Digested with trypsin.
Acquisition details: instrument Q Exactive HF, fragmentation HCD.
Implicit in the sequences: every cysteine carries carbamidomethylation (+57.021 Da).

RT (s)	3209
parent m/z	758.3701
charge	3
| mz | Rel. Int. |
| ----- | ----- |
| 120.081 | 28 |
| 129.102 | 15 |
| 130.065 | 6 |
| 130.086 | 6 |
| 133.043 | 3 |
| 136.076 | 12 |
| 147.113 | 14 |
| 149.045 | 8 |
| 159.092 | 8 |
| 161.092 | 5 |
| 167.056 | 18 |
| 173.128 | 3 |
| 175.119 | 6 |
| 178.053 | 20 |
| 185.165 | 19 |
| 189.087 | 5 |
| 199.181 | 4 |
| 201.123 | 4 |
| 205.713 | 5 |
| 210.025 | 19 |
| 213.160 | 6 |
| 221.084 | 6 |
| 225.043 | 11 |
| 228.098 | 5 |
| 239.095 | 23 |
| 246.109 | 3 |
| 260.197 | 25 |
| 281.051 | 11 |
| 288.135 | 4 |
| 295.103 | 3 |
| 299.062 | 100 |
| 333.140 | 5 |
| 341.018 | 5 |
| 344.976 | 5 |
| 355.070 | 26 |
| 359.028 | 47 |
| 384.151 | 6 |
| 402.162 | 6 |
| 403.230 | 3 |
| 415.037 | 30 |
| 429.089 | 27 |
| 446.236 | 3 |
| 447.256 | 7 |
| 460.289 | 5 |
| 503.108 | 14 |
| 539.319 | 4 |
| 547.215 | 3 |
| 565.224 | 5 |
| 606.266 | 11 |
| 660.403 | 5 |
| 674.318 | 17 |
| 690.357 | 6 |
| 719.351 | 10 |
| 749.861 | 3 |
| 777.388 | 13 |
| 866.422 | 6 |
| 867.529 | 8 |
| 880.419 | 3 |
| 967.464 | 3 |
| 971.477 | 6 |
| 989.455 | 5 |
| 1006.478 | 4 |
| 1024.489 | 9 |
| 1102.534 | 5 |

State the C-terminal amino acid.
Residue: lysine (K).

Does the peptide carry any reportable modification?
Nope.

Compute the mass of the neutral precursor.
From (m/z − 1.00728) × 3 we get 2272.088 Da.

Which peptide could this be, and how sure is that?
LVQHTYSCLFGTFLCNNAK - 0.99

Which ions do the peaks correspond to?
- immonium F, 120.081
- y1-H2O, 129.102
- y1-NH3, 130.086
- immonium C(cam), 133.043
- immonium Y, 136.076
- y1, 147.113
- a2, 185.165
- y2-NH3, 201.123
- b2, 213.160
- y4, 446.236
- y5, 606.266
- y6, 719.351
- y7, 866.422
- y8, 967.464
- b8, 989.455
- y9-H2O, 1006.478
- y9, 1024.489
- b9, 1102.534

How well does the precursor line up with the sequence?
Using the theoretical m/z of 758.3662, one obtains an error of +5.1 ppm.